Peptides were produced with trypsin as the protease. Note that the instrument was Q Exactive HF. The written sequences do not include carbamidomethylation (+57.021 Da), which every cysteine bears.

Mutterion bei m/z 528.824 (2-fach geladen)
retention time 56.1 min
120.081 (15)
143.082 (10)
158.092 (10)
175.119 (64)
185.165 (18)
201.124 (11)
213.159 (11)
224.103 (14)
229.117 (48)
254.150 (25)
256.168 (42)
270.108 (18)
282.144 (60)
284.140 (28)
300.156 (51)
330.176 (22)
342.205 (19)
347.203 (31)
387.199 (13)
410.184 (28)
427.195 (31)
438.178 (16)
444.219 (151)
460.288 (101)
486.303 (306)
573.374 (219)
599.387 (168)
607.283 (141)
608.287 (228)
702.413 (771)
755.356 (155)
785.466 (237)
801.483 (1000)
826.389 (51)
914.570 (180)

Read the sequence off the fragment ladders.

The precursor's neutral mass is 1055.633 Da, given m/z 528.824 and charge 2+.

y ions: C-terminus first, starting mass water plus a proton (19.018):
y1 175.119: +156.101 = R
y3 347.203: +172.084 = possibly A + T (order not shown)
y4 460.288: +113.085 = L/I
y5 573.374: +113.086 = L/I
y6 702.413: +129.039 = E
y7 801.483: +99.070 = V
y8 914.570: +113.087 = L/I
Intact peptide (MH+) less the final y ion: 142.07 = possibly A + A

We read the b series from the N-terminus, starting from a proton (1.007):
b2 143.082: +142.075 = possibly A + A
b3 256.168: +113.086 = L/I

What the steps support is [142.075 Da]LVELL[172.084 Da]R; they leave the rest open. Read L as L or I.

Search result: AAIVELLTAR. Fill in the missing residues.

Gap 142.075 -> AA (142.074)
Gap 172.084 -> TA (172.085)
Calculated mass 1055.634 Da; observed 1055.633 Da.

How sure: 99%
Marked peaks: {"175.119": "y1", "347.203": "y3", "460.288": "y4", "573.374": "y5", "702.413": "y6", "801.483": "y7", "914.570": "y8", "143.082": "b2", "256.168": "b3", "158.092": "y1-NH3", "330.176": "y3-NH3", "185.165": "int(IV-CO)", "201.124": "int(VE-CO)", "213.159": "int(IV)", "229.117": "int(VE)", "342.205": "int(IVE)"}